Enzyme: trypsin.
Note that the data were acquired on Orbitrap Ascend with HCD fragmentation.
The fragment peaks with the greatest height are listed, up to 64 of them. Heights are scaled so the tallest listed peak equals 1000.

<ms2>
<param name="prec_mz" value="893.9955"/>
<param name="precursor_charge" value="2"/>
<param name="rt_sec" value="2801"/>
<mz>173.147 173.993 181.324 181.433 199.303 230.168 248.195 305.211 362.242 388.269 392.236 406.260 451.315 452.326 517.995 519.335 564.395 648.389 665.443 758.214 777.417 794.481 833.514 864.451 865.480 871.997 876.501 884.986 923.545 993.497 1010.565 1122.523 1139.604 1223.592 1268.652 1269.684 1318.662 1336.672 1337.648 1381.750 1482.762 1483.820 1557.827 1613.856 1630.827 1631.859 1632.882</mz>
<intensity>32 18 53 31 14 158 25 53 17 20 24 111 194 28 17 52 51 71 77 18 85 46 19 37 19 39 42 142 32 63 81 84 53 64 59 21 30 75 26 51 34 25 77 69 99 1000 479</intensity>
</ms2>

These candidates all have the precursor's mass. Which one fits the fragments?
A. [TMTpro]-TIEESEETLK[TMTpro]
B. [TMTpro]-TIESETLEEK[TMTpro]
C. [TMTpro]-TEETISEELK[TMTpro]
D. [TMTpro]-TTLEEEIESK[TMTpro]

The answer is A. Ion types: b and y; matched: 16 for A, 9 for B, 6 for C and 4 for D.

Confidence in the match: 0.99
Assignments: {"305.211": "whole tag", "406.260": "b1", "451.315": "y1", "519.335": "b2", "564.395": "y2", "648.389": "b3", "665.443": "y3", "777.417": "b4", "794.481": "y4", "864.451": "b5", "884.986": "precursor-H2O++", "923.545": "y5", "993.497": "b6", "1010.565": "y6", "1122.523": "b7", "1139.604": "y7", "1223.592": "b8", "1268.652": "y8", "1318.662": "b9-H2O", "1336.672": "b9", "1381.750": "y9"}